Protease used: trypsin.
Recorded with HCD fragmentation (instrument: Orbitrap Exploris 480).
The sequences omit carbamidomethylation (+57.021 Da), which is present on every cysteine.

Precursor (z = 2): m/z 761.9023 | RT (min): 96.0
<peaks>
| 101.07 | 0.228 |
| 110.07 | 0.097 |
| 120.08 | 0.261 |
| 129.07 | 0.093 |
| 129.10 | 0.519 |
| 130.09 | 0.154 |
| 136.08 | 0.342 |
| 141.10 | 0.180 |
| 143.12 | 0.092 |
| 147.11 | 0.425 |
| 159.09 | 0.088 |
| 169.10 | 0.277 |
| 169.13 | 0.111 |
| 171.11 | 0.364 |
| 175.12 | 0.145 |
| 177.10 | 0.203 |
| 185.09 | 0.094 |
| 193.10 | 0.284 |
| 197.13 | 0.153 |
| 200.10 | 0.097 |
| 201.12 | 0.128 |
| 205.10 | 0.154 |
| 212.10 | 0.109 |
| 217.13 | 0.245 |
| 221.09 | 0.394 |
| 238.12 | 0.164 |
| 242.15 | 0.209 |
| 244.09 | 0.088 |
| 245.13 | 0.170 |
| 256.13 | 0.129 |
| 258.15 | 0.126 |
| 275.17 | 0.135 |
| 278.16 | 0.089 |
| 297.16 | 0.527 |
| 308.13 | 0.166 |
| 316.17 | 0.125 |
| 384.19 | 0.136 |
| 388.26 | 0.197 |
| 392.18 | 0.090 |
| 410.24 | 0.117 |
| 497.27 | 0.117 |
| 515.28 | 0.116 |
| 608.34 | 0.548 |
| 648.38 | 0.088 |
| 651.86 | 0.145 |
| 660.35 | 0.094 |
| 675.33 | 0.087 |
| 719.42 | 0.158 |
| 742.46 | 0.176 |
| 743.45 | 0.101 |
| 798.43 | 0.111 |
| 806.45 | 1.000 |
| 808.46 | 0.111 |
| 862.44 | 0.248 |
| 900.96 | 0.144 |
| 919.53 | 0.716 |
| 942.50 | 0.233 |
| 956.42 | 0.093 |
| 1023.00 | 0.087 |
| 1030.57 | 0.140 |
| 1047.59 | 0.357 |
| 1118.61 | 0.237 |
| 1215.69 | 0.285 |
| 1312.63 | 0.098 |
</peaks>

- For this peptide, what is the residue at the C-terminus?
  The residue is lysine (K).

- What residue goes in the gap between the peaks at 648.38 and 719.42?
  The gap comes to 71.04. The residue that fits is alanine (A), residue mass 71.04.

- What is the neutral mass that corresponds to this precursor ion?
  It comes to 1521.790 Da, via (m/z − 1.00728) × 2.

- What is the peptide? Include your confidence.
  GYSPAQISAM[Oxidation]ILQK, 99%

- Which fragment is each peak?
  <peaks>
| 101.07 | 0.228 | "Q immonium"
| 110.07 | 0.097 | "unknown"
| 120.08 | 0.261 | "unknown"
| 129.07 | 0.093 | "unknown"
| 129.10 | 0.519 | "y1-H2O"
| 130.09 | 0.154 | "y1-NH3"
| 136.08 | 0.342 | "Y immonium"
| 141.10 | 0.180 | "int(PA-CO)"
| 143.12 | 0.092 | "unknown"
| 147.11 | 0.425 | "y1"
| 159.09 | 0.088 | "unknown"
| 169.10 | 0.277 | "int(PA)"
| 169.13 | 0.111 | "unknown"
| 171.11 | 0.364 | "unknown"
| 175.12 | 0.145 | "unknown"
| 177.10 | 0.203 | "unknown"
| 185.09 | 0.094 | "int(SP)"
| 193.10 | 0.284 | "a2"
| 197.13 | 0.153 | "unknown"
| 200.10 | 0.097 | "int(AQ)"
| 201.12 | 0.128 | "int(IS)"
| 205.10 | 0.154 | "unknown"
| 212.10 | 0.109 | "unknown"
| 217.13 | 0.245 | "unknown"
| 221.09 | 0.394 | "b2"
| 238.12 | 0.164 | "int(SPA-H2O)"
| 242.15 | 0.209 | "int(QI)"
| 244.09 | 0.088 | "unknown"
| 245.13 | 0.170 | "unknown"
| 256.13 | 0.129 | "int(SPA)"
| 258.15 | 0.126 | "y2-NH3"
| 275.17 | 0.135 | "y2"
| 278.16 | 0.089 | "unknown"
| 297.16 | 0.527 | "int(PAQ)"
| 308.13 | 0.166 | "b3"
| 316.17 | 0.125 | "unknown"
| 384.19 | 0.136 | "int(SPAQ)"
| 388.26 | 0.197 | "y3"
| 392.18 | 0.090 | "unknown"
| 410.24 | 0.117 | "int(PAQI)"
| 497.27 | 0.117 | "int(PAQIS)"
| 515.28 | 0.116 | "unknown"
| 608.34 | 0.548 | "y11++"
| 648.38 | 0.088 | "y5"
| 651.86 | 0.145 | "y12++"
| 660.35 | 0.094 | "unknown"
| 675.33 | 0.087 | "unknown"
| 719.42 | 0.158 | "y6"
| 742.46 | 0.176 | "unknown"
| 743.45 | 0.101 | "unknown"
| 798.43 | 0.111 | "unknown"
| 806.45 | 1.000 | "y7"
| 808.46 | 0.111 | "unknown"
| 862.44 | 0.248 | "unknown"
| 900.96 | 0.144 | "unknown"
| 919.53 | 0.716 | "y8"
| 942.50 | 0.233 | "unknown"
| 956.42 | 0.093 | "unknown"
| 1023.00 | 0.087 | "unknown"
| 1030.57 | 0.140 | "y9-NH3"
| 1047.59 | 0.357 | "y9"
| 1118.61 | 0.237 | "y10"
| 1215.69 | 0.285 | "y11"
| 1312.63 | 0.098 | "unknown"
</peaks>

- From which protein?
  Chaperone protein DnaK (dnaK, Q1MN11, Rhizobium johnstonii), residues 109 to 122 (other genes whose proteins hold it: 1).

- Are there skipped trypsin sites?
  No missed sites.

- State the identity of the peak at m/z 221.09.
  What appears at m/z 221.09 is b2, namely the first 2 residues (GY), charge 1+.